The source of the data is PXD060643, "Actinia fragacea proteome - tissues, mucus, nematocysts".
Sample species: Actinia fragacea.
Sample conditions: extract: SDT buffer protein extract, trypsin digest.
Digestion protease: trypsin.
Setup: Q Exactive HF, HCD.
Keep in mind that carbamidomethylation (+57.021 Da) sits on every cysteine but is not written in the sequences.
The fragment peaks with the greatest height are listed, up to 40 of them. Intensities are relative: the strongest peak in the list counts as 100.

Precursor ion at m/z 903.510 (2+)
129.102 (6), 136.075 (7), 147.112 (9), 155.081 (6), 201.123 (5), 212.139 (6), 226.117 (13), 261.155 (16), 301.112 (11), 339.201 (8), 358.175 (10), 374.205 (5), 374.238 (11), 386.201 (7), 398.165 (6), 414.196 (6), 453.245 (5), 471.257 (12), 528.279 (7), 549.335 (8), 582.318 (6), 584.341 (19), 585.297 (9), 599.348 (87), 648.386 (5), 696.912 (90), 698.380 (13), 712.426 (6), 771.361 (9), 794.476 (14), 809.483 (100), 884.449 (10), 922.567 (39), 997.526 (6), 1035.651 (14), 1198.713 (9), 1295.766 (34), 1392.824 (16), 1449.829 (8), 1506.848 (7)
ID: ADIGGPPYLLPLPQLNK
Est. probability: 99%
Alternative assignments: none
Molecular formula: C85H136N20O23; Theoretical neutral mass: 1805.0087 Da; Matched intensity: 89%; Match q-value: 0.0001; Termini: one end was not made by the enzyme; Order not fixed by the main ion series: A1-I3, P13-Q14
What each peak is:
129.102 6 y1-18
136.075 7 imm Y
147.112 9 y1
155.081 6 GP internal
201.123 5 ?
212.139 6 ?
226.117 13 PQ internal
261.155 16 y2
301.112 11 ?
339.201 8 LPQ internal
358.175 10 PPY internal
374.205 5 PYL internal
374.238 11 y3
386.201 7 a5
398.165 6 ?
414.196 6 b5
453.245 5 PQLN internal
471.257 12 PPYL internal
528.279 7 ?
549.335 8 PLPQL internal
582.318 6 y5-17
584.341 19 PPYLL internal
585.297 9 ?
599.348 87 y5
648.386 5 y11(2+)
696.912 90 y12(2+)
698.380 13 ?
712.426 6 y6
771.361 9 b8
794.476 14 ?
809.483 100 y7
884.449 10 b9
922.567 39 y8
997.526 6 b10
1035.651 14 y9
1198.713 9 y10
1295.766 34 y11
1392.824 16 y12
1449.829 8 y13
1506.848 7 y14